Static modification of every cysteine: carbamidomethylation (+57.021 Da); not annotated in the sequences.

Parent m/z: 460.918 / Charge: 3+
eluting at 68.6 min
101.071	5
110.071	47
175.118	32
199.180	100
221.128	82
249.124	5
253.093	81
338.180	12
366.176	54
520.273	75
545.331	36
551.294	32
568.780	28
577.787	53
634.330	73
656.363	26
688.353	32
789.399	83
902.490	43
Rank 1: IIDHLTHNVYR
Assignment confidence: about even, 50%
Alternative assignments: LIDHLTHNVYR (about even, 50%)
The sequence fits with Ile and with Leu.
Observed mass: 1379.732 Da
Marked peaks under the best match: 110.07: immonium H, 175.12: y1, 199.18: a2, 253.09: internal DH, 338.18: y2, 366.18: internal IDH, 520.27: y8^2+, 551.29: y4, 568.78: y9-18^2+, 577.79: y9^2+, 634.33: y10^2+, 688.35: y5, 789.40: y6, 902.49: y7

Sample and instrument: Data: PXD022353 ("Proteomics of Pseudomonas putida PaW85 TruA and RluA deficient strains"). The specimen is from Pseudomonas putida KT2440. Sample details: strain: PaW85 (KT2440 isogenic); material: whole cells; genotype: truA deletion; medium: M9 glucose + casamino acids; time: mid-log phase. Enzyme: trypsin. The mass spectrometer used for acquisition was LTQ Orbitrap XL.